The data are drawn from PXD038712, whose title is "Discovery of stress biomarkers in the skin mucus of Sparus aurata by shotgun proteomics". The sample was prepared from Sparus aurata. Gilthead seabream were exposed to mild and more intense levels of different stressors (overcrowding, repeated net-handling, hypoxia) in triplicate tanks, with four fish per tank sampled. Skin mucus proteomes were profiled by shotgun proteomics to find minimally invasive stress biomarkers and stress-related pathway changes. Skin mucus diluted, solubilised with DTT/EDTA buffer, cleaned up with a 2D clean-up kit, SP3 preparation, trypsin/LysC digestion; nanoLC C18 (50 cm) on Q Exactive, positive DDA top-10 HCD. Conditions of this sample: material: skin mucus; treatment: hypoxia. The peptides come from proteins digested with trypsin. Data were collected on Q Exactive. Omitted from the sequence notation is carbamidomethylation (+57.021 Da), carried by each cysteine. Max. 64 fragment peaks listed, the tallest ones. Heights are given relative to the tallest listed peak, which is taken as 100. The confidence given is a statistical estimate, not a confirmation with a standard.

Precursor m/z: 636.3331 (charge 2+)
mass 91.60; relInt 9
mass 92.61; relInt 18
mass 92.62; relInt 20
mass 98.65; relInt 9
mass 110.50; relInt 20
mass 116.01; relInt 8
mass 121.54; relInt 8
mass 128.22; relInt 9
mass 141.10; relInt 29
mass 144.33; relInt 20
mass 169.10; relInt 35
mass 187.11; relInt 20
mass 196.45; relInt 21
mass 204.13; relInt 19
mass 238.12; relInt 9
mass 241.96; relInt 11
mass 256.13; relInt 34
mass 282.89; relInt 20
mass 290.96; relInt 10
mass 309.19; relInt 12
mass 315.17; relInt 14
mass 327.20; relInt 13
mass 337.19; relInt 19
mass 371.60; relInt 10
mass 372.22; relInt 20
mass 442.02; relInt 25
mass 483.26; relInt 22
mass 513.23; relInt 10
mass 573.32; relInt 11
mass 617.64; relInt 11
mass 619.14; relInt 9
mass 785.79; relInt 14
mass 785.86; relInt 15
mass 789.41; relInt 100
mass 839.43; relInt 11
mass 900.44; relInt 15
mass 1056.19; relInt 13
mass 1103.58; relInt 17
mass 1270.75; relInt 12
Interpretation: PASVQPASTTQGK
ID confidence: very likely
Elemental formula: C53H90N16O20 | Calculated monoisotopic mass: 1270.6517 Da | Observed mass: 1270.652 Da | Order not fixed by the main ion series: P1-A2, V4-Q5, P6-T9, T10-Q11, G12-K13
Peak assignments:
y2	204.13
y8	789.41
y11	1103.58
b2	169.10
b3	256.13
b5	483.26
b9	839.43
y2-NH3	187.11
y3-NH3	315.17
y9-NH3	900.44
b3-H2O	238.12
b4-H2O	337.19
a2	141.10